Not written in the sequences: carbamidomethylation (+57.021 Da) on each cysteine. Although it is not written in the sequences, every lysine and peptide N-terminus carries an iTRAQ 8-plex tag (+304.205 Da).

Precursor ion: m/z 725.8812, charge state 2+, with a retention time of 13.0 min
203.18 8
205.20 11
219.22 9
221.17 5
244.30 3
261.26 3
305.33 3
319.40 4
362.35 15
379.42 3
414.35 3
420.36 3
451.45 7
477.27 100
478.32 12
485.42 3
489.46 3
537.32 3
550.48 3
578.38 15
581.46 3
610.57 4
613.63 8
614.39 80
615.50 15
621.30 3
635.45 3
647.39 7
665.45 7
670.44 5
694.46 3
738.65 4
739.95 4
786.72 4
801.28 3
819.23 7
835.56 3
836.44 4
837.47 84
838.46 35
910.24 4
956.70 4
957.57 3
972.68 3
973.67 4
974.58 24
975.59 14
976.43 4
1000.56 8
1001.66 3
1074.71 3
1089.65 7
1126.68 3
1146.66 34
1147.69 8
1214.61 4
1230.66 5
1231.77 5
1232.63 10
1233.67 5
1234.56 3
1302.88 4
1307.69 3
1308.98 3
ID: GDTSGDYK (0.99)
Formula: C48[13C]14H99N15[15N]2O22; Monoisotopic mass: 1449.7561 Da; Matched intensity: 65%; Backbone bonds with an ion: 6 of 7; Protein: Annexin A5 (Anxa5, P14668); Protein positions: 300-307
Identified fragments: 362.35 b1, 451.45 y1, 477.27 b2, 478.32 b2 13C, 550.48 a3, 578.38 b3, 614.39 y2, 615.50 y2 13C, 647.39 b4-18, 665.45 b4, 694.46 a5, 837.47 b6, 838.46 b6 13C, 974.58 y6, 975.59 y6 13C, 1000.56 b7, 1001.66 b7 13C, 1089.65 y7

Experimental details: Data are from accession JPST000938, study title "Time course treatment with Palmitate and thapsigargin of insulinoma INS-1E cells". The material is from Rattus rattus. Sample details: material: INS-1E insulinoma cells; strain: INS-1E. Protease: trypsin. The instrument was LTQ Orbitrap Velos, and the fragmentation method was CID. Fragments were measured at unit resolution, so match them within 0.5 m/z.